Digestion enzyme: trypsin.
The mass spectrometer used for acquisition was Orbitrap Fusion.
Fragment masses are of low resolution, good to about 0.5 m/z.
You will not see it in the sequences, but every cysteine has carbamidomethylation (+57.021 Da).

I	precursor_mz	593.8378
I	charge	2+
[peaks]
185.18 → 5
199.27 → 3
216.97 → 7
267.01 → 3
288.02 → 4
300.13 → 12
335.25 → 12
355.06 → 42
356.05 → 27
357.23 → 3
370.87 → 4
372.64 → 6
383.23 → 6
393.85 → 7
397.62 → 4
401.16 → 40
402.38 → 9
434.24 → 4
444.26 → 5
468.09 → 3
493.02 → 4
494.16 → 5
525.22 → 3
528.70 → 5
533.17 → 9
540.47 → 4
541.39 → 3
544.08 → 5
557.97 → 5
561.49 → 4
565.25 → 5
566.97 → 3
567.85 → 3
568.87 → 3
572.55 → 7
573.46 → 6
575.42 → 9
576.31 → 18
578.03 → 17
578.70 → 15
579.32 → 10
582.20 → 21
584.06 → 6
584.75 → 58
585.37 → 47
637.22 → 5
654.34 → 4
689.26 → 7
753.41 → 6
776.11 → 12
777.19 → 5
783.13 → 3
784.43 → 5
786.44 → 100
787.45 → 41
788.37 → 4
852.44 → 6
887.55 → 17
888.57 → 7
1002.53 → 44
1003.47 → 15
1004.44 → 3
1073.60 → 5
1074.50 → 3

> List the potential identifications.
LADTPGVVVTSK
P(correct): 0.99

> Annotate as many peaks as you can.
185.18 b2, 300.13 b3, 335.25 y3, 383.23 b4-H2O, 393.85 y8++, 401.16 b4, 434.24 y4, 444.26 y9++, 533.17 y5, 584.75 prec-H2O++, 654.34 b7, 753.41 b8, 786.44 y8, 787.45 y8 M+1, 852.44 b9, 887.55 y9, 888.57 y9 M+1, 1002.53 y10, 1003.47 y10 M+1, 1073.60 y11, 1074.50 y11 M+1

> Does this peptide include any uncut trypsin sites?
No.